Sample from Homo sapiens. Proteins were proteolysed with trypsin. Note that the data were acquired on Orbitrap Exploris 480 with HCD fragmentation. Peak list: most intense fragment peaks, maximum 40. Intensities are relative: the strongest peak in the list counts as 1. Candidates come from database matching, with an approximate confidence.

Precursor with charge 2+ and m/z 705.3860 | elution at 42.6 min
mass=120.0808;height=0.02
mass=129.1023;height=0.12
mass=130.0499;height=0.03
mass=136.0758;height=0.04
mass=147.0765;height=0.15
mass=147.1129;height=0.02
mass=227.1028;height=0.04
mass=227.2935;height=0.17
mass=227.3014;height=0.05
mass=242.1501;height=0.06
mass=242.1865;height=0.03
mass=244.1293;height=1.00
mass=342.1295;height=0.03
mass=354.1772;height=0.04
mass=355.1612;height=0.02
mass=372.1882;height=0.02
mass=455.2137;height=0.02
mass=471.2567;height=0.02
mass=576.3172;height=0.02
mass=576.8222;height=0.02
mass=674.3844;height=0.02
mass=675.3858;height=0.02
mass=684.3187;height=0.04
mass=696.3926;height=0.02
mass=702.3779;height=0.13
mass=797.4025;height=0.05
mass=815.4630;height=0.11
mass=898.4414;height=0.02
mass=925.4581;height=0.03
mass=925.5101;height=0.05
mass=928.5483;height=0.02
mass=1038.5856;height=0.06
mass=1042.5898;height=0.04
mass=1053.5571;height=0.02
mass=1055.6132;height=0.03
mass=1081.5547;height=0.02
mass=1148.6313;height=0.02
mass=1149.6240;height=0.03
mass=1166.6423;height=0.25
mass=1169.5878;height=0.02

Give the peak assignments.
244.1293 [y2] | 1166.6423 [b10] | 147.0765 [y1] | 1038.5856 [b9] | 242.1501 [int QI] | 227.1028 [y2-NH3] | 684.3187 [int PEDITQ] | 354.1772 [y3-H2O] | 130.0499 [y1-NH3] | 1149.6240 [b10-NH3] | 242.1865 [b2] | 925.4581 [y8-NH3] | 342.1295 [int PED] | 455.2137 [int PEDI] | 355.1612 [y3-NH3] | 1148.6313 [b10-H2O] | 372.1882 [y3] | 696.3926 [b6] | 471.2567 [int TQIQ]

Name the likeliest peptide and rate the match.
LKPEDITQIQPQ (very strong, 99%)

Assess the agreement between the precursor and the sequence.
The calculated m/z comes out at 705.3854, for an error of +0.9 ppm.

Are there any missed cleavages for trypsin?
Zero.

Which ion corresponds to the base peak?
The ion y2 gives the peak at m/z 244.1293; it corresponds to the last 2 residues (PQ), charge 1+.

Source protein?
Integrin beta-1 (ITGB1, P05556), residues 106 to 117.